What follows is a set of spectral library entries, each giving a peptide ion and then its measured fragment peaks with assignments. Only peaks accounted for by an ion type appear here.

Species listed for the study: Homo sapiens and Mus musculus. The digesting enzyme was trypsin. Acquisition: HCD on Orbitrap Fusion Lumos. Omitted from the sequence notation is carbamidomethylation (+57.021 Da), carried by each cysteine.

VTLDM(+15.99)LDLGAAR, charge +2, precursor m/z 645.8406
	1191.60	6 (y11+)
	1090.56	24 (y10+)
	1026.56	25 (y10-CH4SO+)
	977.47	52 (y9+)
	913.47	49 (y9-CH4SO+)
	862.45	25 (y8+)
	798.45	32 (y8-CH4SO+)
	715.41	57 (y7+)
	636.84	8 (precursor-H2O++)
	613.84	10 (precursor-CH4SO++)
	602.33	76 (y6+)
	596.31	14 (y11++)
	545.78	22 (y10++)
	513.78	7 (y10-CH4SO++)
	489.24	9 (y9++)
	487.30	100 (y5+)
	431.73	6 (y8++)
	429.23	8 (b4+)
	376.15	19 (LDM(+15.99) internal)
	374.22	44 (y4+)
	330.17	14 (TLD internal)
	317.19	7 (y3+)
	312.16	10 (TLD-H2O internal)
	296.20	16 (b3-H2O+)
	263.07	16 (DM(+15.99) internal)
	246.16	13 (y2+)
	229.12	10 (LD internal)
	215.14	9 (TL internal)
	201.12	38 (b2+)
	197.13	8 (TL-H2O internal)
	187.14	31 (TL-CO internal)
	183.11	21 (b2-H2O+)
	175.12	25 (y1+)
	173.13	34 (a2+)
Match probability: 0.99